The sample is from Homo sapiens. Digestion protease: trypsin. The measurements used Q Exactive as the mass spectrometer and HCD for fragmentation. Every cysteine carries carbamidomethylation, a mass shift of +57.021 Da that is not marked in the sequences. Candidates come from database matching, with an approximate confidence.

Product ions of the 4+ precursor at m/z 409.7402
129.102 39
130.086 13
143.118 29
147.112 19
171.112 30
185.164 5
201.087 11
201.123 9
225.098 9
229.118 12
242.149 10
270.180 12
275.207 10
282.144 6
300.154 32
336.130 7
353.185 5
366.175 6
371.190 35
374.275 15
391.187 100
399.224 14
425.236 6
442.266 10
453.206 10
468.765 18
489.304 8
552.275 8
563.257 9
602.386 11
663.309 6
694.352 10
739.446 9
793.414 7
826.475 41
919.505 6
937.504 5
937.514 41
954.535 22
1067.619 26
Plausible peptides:
#1 VAVEAVIQSHLDVKK (firm)
Modifications: none | Calculated monoisotopic mass: 1634.9356 Da | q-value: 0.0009 | Protein: Partner and localizer of BRCA2 (PALB2, Q86YC2) | Residues: 423-437 | Organism: Homo sapiens | Residues the ladder does not order: V1-A2, A5-V6
Peaks accounted for:
- y1-H2O, 129.102
- y1-NH3, 130.086
- a2, 143.118
- y1, 147.112
- b2, 171.112
- internal-EA, 201.087
- internal-VE-CO, 201.123
- internal-SH, 225.098
- internal-VE, 229.118
- internal-IQ, 242.149
- b3, 270.180
- y2, 275.207
- internal-AVE-H2O, 282.144
- internal-AVE, 300.154
- internal-HLD, 366.175
- internal-AVEA, 371.190
- y3, 374.275
- b4, 399.224
- internal-SHLD, 453.206
- y8-H2O^2, 468.765
- y4, 489.304
- y5, 602.386
- y6, 739.446
- y7, 826.475
- y8-NH3, 937.514
- y8, 954.535
- y9, 1067.619